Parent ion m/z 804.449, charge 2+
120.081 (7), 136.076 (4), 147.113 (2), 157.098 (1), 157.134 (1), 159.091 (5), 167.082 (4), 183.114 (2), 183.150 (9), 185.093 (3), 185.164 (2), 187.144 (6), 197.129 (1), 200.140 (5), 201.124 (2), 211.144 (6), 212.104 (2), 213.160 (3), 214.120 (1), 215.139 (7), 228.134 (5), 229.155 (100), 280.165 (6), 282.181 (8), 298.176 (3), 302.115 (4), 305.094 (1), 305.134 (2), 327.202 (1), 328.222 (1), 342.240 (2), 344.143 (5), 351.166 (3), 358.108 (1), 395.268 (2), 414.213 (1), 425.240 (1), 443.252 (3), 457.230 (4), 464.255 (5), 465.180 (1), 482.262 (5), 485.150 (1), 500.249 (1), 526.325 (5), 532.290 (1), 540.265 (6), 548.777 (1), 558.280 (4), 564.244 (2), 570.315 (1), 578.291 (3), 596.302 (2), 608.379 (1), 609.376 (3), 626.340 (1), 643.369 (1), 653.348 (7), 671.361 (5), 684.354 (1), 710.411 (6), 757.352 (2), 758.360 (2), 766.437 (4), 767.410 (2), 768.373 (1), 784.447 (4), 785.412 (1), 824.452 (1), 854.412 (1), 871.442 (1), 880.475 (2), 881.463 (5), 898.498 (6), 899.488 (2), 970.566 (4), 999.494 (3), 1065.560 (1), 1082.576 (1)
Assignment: TLLDDLLNPSPSLPL
Certainty: very strong
Molecular formula: C73H122N16O24; Theoretical neutral mass: 1606.8818 Da; Backbone bonds with an ion: 10 of 14; Source protein: Myofilin (PSYICH_LOCUS15409, A0A9P0D7X3); Residues: 243-257; Organism: Psylliodes chrysocephalus; Cleavage: one end was not made by the enzyme
Matched peaks: 229.155 (y2) | 653.348 (b6-H2O) | 215.139 (b2) | 187.144 (a2) | 710.411 (y7) | 211.144 (y2-H2O) | 540.265 (b5-H2O) | 898.498 (b8) | 280.165 (internal-PSL-H2O) | 671.361 (b6) | 526.325 (y5) | 200.140 (internal-LN-CO) | 344.143 (internal-LDD) | 881.463 (b8-NH3) | 482.262 (internal-PSPSL) | 228.134 (internal-LN) | 784.447 (b7) | 167.082 (internal-PS-H2O) | 457.230 (internal-LLDD) | 558.280 (b5) | 766.437 (b7-H2O) | 298.176 (internal-PSL) | 443.252 (b4) | 185.093 (internal-PS) | 212.104 (internal-NP) | 201.124 (internal-SL) | 880.475 (b8-H2O) | 183.114 (internal-SL-H2O) | 342.240 (y3) | 425.240 (b4-H2O) | 824.452 (y8) | 197.129 (b2-H2O) | 1082.576 (b10) | 643.369 (a6) | 157.098 (internal-PS-CO) | 328.222 (b3) | 1065.560 (b10-NH3)

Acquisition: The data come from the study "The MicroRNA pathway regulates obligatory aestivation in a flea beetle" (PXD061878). The analysed material came from Psylliodes chrysocephalus. Sample details: material: whole body, adult females (pool of 4). The protease used was trypsin. Acquisition: HCD on Q Exactive.